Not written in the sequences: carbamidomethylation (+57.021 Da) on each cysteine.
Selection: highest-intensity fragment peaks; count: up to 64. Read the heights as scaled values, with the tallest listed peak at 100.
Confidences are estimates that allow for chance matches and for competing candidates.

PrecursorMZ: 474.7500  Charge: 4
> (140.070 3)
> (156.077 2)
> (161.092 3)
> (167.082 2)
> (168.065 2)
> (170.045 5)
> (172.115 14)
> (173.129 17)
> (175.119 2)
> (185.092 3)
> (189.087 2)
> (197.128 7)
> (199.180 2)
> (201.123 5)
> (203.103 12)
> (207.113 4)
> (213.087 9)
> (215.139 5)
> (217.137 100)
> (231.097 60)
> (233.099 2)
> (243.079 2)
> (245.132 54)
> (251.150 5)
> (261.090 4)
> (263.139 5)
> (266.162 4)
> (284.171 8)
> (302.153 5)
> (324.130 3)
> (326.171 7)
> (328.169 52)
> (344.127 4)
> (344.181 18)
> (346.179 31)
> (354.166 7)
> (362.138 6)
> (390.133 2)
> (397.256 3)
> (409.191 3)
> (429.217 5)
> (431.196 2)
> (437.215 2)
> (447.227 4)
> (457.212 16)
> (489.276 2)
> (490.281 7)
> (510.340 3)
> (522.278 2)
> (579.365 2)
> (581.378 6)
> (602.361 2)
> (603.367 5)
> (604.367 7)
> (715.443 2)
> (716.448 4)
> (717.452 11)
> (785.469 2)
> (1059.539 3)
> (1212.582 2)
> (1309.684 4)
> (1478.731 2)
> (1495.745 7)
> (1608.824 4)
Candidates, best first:
1. VTSIADHLNCGFALIHK (90%)
Chemical formula: C84H134N24O24S
Precursor mass error: -0.8 ppm
Matched intensity: 12%
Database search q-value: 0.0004
Ions assigned: a2 (173.129), b2 (201.123), y2-H2O (266.162), y2 (284.171), y3 (397.256), y4 (510.340), y5 (581.378), y7 (785.469), y9 (1059.539), y11 (1309.684), y13-NH3 (1478.731), y13 (1495.745), y14 (1608.824)

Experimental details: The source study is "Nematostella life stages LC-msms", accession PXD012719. Species sampled: Nematostella vectensis. The protein sample was treated with trypsin for digestion. Recorded on Q Exactive. Processing: isotope clusters collapsed and converted to charge 1; other peaks left as measured.